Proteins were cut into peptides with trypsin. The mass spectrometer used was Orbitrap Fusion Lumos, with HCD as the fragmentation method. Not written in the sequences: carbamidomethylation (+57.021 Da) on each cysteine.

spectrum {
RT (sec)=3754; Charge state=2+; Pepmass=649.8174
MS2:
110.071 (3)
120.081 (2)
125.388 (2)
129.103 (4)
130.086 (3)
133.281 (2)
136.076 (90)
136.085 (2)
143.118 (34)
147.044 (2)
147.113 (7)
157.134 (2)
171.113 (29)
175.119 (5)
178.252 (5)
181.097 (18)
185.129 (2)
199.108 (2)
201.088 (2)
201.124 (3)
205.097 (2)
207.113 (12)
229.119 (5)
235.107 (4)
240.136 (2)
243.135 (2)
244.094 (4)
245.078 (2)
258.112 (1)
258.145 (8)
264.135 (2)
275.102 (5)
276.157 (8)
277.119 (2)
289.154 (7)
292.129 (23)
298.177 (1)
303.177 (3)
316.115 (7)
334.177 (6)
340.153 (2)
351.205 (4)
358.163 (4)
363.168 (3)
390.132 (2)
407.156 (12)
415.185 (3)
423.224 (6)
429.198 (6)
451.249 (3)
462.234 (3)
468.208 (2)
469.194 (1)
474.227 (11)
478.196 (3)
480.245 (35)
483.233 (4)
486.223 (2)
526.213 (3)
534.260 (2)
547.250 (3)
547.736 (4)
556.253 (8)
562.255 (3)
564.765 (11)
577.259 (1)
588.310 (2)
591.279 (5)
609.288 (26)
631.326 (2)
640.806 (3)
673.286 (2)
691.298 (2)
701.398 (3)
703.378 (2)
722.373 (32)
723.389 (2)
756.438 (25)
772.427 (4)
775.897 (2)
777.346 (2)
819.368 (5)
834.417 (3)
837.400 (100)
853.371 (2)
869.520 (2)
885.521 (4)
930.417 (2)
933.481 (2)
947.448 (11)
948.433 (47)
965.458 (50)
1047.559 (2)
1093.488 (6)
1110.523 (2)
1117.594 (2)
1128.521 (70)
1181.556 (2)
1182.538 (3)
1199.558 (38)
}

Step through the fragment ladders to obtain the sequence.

Precursor m/z 649.8174 at 2+ works out to 1297.620 Da neutral mass.

y series read C-terminus first; origin at water plus a proton (19.018):
y1 147.113: +128.095 = K
y2 276.157: +129.044 = E
y3 423.224: +147.067 = F
y4 480.245: +57.021 = G
y5 609.288: +129.043 = E
y6 722.373: +113.085 = L/I
y7 837.400: +115.027 = D
y8 965.458: +128.058 = Q
y9 1128.521: +163.063 = Y
y10 1199.558: +71.037 = A
Going from the last y ion to the whole peptide (MH+): 99.07 = V

b ions: N-terminus first, starting mass one proton (1.007):
b2 171.113: +170.106 = maybe A + V, or G + L/I; order not shown
b3 334.177: +163.064 = Y
b4 462.234: +128.057 = Q
b5 577.259: +115.025 = D

The spectrum is assigned to VAYQDLEGFEK, calculated mass 1297.619 Da. The masses do not tell L from I, so that choice is not read from the ladders.

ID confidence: 99%
Interpreted peaks:
m/z 147.113: y1
m/z 276.157: y2
m/z 423.224: y3
m/z 480.245: y4
m/z 609.288: y5
m/z 722.373: y6
m/z 837.400: y7
m/z 965.458: y8
m/z 483.233: y8^2
m/z 1128.521: y9
m/z 564.765: y9^2
m/z 1199.558: y10
m/z 171.113: b2
m/z 334.177: b3
m/z 462.234: b4
m/z 577.259: b5
m/z 129.103: y1-H2O
m/z 130.086: y1-NH3
m/z 258.145: y2-H2O
m/z 591.279: y5-H2O
m/z 947.448: y8-H2O
m/z 948.433: y8-NH3
m/z 474.227: y8-H2O^2
m/z 556.253: y9-NH3^2
m/z 1181.556: y10-H2O
m/z 1182.538: y10-NH3
m/z 143.118: a2
m/z 640.806: prec-H2O^2
m/z 201.124: DL-CO internal
m/z 205.097: GF internal
m/z 207.113: AY-CO internal
m/z 229.119: DL internal
m/z 235.107: AY internal
m/z 243.135: LE internal
m/z 244.094: QD internal
m/z 264.135: YQ-CO internal
m/z 277.119: FE internal
m/z 292.129: YQ internal
m/z 340.153: DLE-H2O internal
m/z 358.163: DLE internal
m/z 363.168: AYQ internal
m/z 407.156: YQD internal
m/z 415.185: DLEG internal
m/z 478.196: AYQD internal
m/z 486.223: QDLE internal
m/z 120.081: F immonium
m/z 136.076: Y immonium